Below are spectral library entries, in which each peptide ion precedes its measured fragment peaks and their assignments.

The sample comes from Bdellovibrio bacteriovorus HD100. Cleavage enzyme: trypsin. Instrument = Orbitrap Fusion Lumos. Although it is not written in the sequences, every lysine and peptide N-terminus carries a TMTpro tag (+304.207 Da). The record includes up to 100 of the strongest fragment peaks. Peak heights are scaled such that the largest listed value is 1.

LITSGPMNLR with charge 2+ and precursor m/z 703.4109
#1 1250.695(1.000)
#2 1247.687(0.932)
#3 1244.674(0.930)
#4 1246.676(0.880)
#5 1249.692(0.847)
#6 226.814(0.763)
#7 226.830(0.742)
#8 988.521(0.563) = y9+
#9 418.298(0.489) = b1+
#10 718.069(0.477)
#11 230.170(0.424)
#12 305.214(0.396) = whole tag
#13 776.483(0.380) = b5+
#14 451.320(0.360)
#15 794.108(0.283)
#16 531.381(0.278) = b2+
#17 875.437(0.256) = y8+
#18 258.155(0.234)
#19 323.226(0.211)
#20 671.915(0.205)
#21 1176.654(0.204)
#22 973.576(0.195)
#23 977.086(0.189)
#24 508.341(0.184)
#25 604.361(0.181)
#26 718.405(0.172)
#27 390.303(0.160) = a1+
#28 343.695(0.159)
#29 686.383(0.153)
#30 388.287(0.150)
#31 717.735(0.146)
#32 774.390(0.145) = y7+
#33 536.329(0.142)
#34 460.287(0.134)
#35 751.095(0.132)
#36 288.202(0.131) = y2+
#37 1173.642(0.130)
#38 589.328(0.130)
#39 385.220(0.126) = y3-NH3+
#40 1101.603(0.125) = b8-NH3+
#41 975.572(0.121)
#42 719.463(0.120) = b4+
#43 1187.700(0.120)
#44 1254.816(0.119)
#45 632.427(0.112) = b3+
#46 1230.663(0.111)
#47 656.384(0.110)
#48 392.246(0.109)
#49 668.378(0.106)
#50 403.575(0.106)
#51 607.348(0.104)
#52 227.103(0.101)
#53 687.356(0.099) = y6+
#54 853.470(0.099)
#55 233.180(0.098)
#56 1126.156(0.092)
#57 485.535(0.091)
#58 288.097(0.090)
#59 437.271(0.089)
#60 459.603(0.078)
#61 459.271(0.077)
#62 379.739(0.076)
#63 630.332(0.076) = y5+
#64 1181.686(0.076)
#65 858.515(0.076)
#66 229.677(0.075)
#67 594.336(0.074)
#68 436.259(0.073)
#69 227.830(0.061)
Match confidence: 0.99

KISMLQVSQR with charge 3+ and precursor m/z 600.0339
#1 821.986(1.000)
#2 819.977(0.802)
#3 818.980(0.737)
#4 655.412(0.435) = b6++
#5 1487.845(0.395)
#6 1475.811(0.363)
#7 948.491(0.312) = y8+
#8 1485.850(0.309)
#9 1483.840(0.304)
#10 1061.575(0.290) = y9+
#11 1481.834(0.271)
#12 1479.810(0.267)
#13 534.840(0.259) = b4++
#14 1489.846(0.256)
#15 568.389(0.224)
#16 226.816(0.220)
#17 591.383(0.200) = b5++
#18 369.262(0.191) = b1++
#19 230.170(0.168)
#20 425.805(0.130) = b2++
#21 469.322(0.115) = b3++
#22 784.962(0.114)
#23 305.215(0.102) = whole tag
#24 390.209(0.101) = y3+
#25 226.832(0.098)
#26 730.419(0.098) = y6+
#27 617.335(0.096) = y5+
#28 811.970(0.095)
#29 704.946(0.091) = b7++
#30 1513.843(0.078)
#31 489.277(0.076) = y4+
#32 520.843(0.076)
#33 373.183(0.068) = y3-NH3+
#34 451.320(0.067)
#35 1511.833(0.066)
#36 1509.825(0.063)
#37 747.440(0.060)
#38 594.030(0.059) = p-H2O+++
#39 1508.817(0.056)
#40 418.299(0.055)
#41 748.458(0.052) = b8++
#42 641.414(0.052)
#43 1515.840(0.049)
#44 388.288(0.047)
#45 757.419(0.047)
#46 411.806(0.047)
#47 783.964(0.047)
#48 1503.796(0.046)
#49 718.476(0.045)
#50 233.180(0.044)
#51 1517.845(0.043)
#52 286.151(0.043) = y2-NH3+
#53 691.457(0.043)
#54 232.177(0.039)
#55 323.225(0.038)
#56 654.909(0.035)
#57 216.098(0.035)
#58 1339.754(0.031)
#59 303.177(0.030) = y2+
#60 355.265(0.028)
#61 1337.760(0.027)
#62 1628.378(0.027)
#63 477.123(0.026)
#64 974.638(0.026)
#65 1026.639(0.025)
#66 1395.771(0.024)
#67 356.156(0.024)
#68 970.615(0.024)
#69 1152.695(0.024)
#70 390.306(0.022)
#71 218.085(0.019)
#72 212.645(0.018)
#73 223.274(0.016)
Match confidence: 0.99

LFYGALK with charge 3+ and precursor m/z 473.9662
#1 451.319(1.000) = y1+
#2 565.365(0.726) = b2+
#3 785.450(0.469) = b4+
#4 418.298(0.443) = b1+
#5 136.075(0.397) = Imm-Y
#6 564.404(0.275) = y2+
#7 856.487(0.199) = b5+
#8 728.429(0.107) = b3+
#9 390.303(0.104) = a1+
#10 305.214(0.097) = whole tag
#11 692.462(0.094) = y4+
#12 828.492(0.072) = a5+
#13 226.826(0.071)
#14 120.080(0.062) = Imm-F
#15 537.370(0.061) = a2+
#16 635.441(0.051) = y3+
#17 282.705(0.046) = y2++
#18 700.433(0.046) = a3+
#19 450.317(0.046)
#20 230.169(0.040)
#21 388.287(0.040)
#22 221.092(0.037) = YG internal
#23 226.811(0.024)
#24 364.719(0.021)
#25 417.294(0.019)
#26 532.340(0.019)
#27 292.128(0.016) = YGA internal
#28 784.447(0.015)
#29 563.399(0.014)
#30 645.423(0.012)
#31 757.453(0.011) = a4+
Match confidence: 0.99

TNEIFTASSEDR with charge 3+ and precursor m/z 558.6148
#1 649.346(1.000) = b3+
#2 520.304(0.312) = b2+
#3 526.864(0.305)
#4 762.431(0.298) = b4+
#5 765.335(0.294) = y7+
#6 912.404(0.287) = y8+
#7 664.288(0.274) = y6+
#8 120.081(0.273) = Imm-F
#9 593.251(0.272) = y5+
#10 226.822(0.229)
#11 621.352(0.179) = a3+
#12 175.118(0.141) = y1+
#13 406.261(0.111) = b1+
#14 290.145(0.101) = y2+
#15 525.862(0.099)
#16 734.435(0.085) = a4+
#17 506.221(0.080) = y4+
#18 894.388(0.078) = y8-H2O+
#19 817.457(0.060)
#20 307.658(0.056)
#21 451.319(0.055)
#22 895.594(0.047)
#23 305.214(0.047) = whole tag
#24 231.113(0.044) = FT-H2O internal
#25 891.587(0.044)
#26 689.401(0.044)
#27 325.177(0.043)
#28 916.526(0.043)
#29 404.282(0.042)
#30 688.398(0.040)
#31 955.586(0.039)
#32 419.188(0.036) = y3+
#33 273.119(0.036) = y2-NH3+
#34 221.128(0.033) = FT-CO internal
#35 775.322(0.033)
#36 388.251(0.033)
#37 747.327(0.031) = y7-H2O+
#38 648.345(0.027)
#39 909.500(0.026) = b5+
#40 323.226(0.025)
#41 230.170(0.025)
#42 576.227(0.024) = y5-NH3+
#43 575.241(0.024) = y5-H2O+
#44 249.122(0.024) = FT internal
#45 962.597(0.023)
#46 961.600(0.022)
#47 647.439(0.022)
#48 384.150(0.021)
#49 959.593(0.020)
#50 447.700(0.020) = y8-H2O++
#51 765.419(0.020)
#52 492.312(0.019) = a2+
#53 893.589(0.019)
#54 889.583(0.019)
#55 376.288(0.019)
#56 381.719(0.017)
#57 302.149(0.016)
#58 400.228(0.016)
#59 1017.580(0.014)
#60 477.003(0.014)
#61 286.102(0.012)
#62 488.210(0.012) = y4-H2O+
#63 1025.495(0.012) = y9+
#64 232.176(0.012)
#65 201.122(0.012)
#66 1234.429(0.011)
Match confidence: 0.99

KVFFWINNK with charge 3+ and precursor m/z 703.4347
#1 632.430(1.000)
#2 519.346(0.569)
#3 418.298(0.371)
#4 614.420(0.253)
#5 604.435(0.195)
#6 675.471(0.156)
#7 679.404(0.154) = y3+
#8 565.864(0.131) = b4++
#9 492.329(0.107) = b3++
#10 305.214(0.099) = whole tag
#11 390.303(0.087)
#12 659.405(0.086) = b5++ M+1
#13 976.586(0.085)
#14 658.904(0.084) = b5++
#15 645.408(0.079)
#16 230.170(0.079)
#17 501.336(0.076)
#18 226.819(0.076)
#19 792.489(0.075) = y4+
#20 644.906(0.074)
#21 451.320(0.074) = y1+
#22 565.362(0.073) = y2+
#23 551.867(0.063)
#24 418.795(0.060) = b2++
#25 588.403(0.060)
#26 631.447(0.059)
#27 974.582(0.057)
#28 388.287(0.049)
#29 978.569(0.046) = y5+
#30 737.516(0.039) = b1+
#31 369.261(0.037) = b1++
#32 475.319(0.034)
#33 715.946(0.033) = b6++ M+1
#34 1799.045(0.028)
#35 1130.718(0.028) = b4+
#36 1797.042(0.028)
#37 1787.010(0.026)
#38 715.444(0.025) = b6++
#39 491.351(0.025)
#40 836.585(0.025) = b2+
#41 1125.637(0.024) = y6+
#42 404.798(0.023)
#43 586.425(0.023)
#44 233.180(0.022)
#45 1790.001(0.020)
#46 1793.016(0.019)
#47 772.968(0.018)
#48 478.333(0.018)
#49 1273.705(0.018)
#50 1272.723(0.017)
#51 1801.053(0.017)
#52 828.536(0.017)
#53 355.264(0.017)
#54 1160.685(0.015)
#55 1316.800(0.014) = b5+
#56 1162.682(0.013)
#57 1274.769(0.013)
#58 1372.784(0.013) = y8+ M+1
#59 829.987(0.012)
#60 232.176(0.011)
#61 1129.679(0.011)
#62 1158.674(0.011)
#63 1371.771(0.011) = y8+
#64 323.225(0.011)
#65 825.526(0.010)
#66 1271.756(0.010)
Match confidence: 0.99

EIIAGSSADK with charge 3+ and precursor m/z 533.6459
#1 547.340(1.000) = b2+
#2 660.424(0.744) = b3+
#3 566.346(0.730) = y2+
#4 451.319(0.452) = y1+
#5 434.257(0.372) = b1+
#6 637.384(0.297) = y3+
#7 239.094(0.256)
#8 731.462(0.206) = b4+
#9 225.043(0.165)
#10 788.483(0.147) = b5+
#11 330.716(0.132)
#12 366.234(0.128)
#13 299.061(0.124)
#14 418.298(0.117)
#15 724.412(0.090) = y4+
#16 519.825(0.089)
#17 519.346(0.088) = a2+
#18 226.814(0.087)
#19 305.215(0.085) = whole tag
#20 221.084(0.085)
#21 226.830(0.078)
#22 388.288(0.064)
#23 857.505(0.061) = b6-H2O+
#24 632.428(0.053) = a3+
#25 659.422(0.051)
#26 469.302(0.046)
#27 546.338(0.045)
#28 230.170(0.045)
#29 394.746(0.043)
#30 295.102(0.043)
#31 910.496(0.042)
#32 267.108(0.040)
#33 433.784(0.033)
#34 703.396(0.033)
#35 944.540(0.030) = b7-H2O+
#36 875.515(0.029) = b6+
#37 642.414(0.029) = b3-H2O+
#38 868.469(0.028) = y6+
#39 406.264(0.027) = a1+
#40 233.180(0.026)
#41 390.305(0.025)
#42 450.315(0.024)
#43 313.113(0.023)
#44 453.789(0.021)
#45 775.430(0.021)
#46 706.408(0.020) = y4-H2O+
#47 1155.965(0.020)
#48 443.220(0.020)
#49 909.523(0.020)
#50 355.070(0.019)
#51 811.444(0.019) = y5+
#52 745.316(0.018)
#53 904.467(0.018)
#54 905.503(0.017)
#55 882.529(0.017)
#56 793.444(0.017) = y5-H2O+
#57 1153.245(0.017)
#58 908.502(0.017)
#59 1594.985(0.016)
#60 1502.971(0.016)
Match confidence: 0.99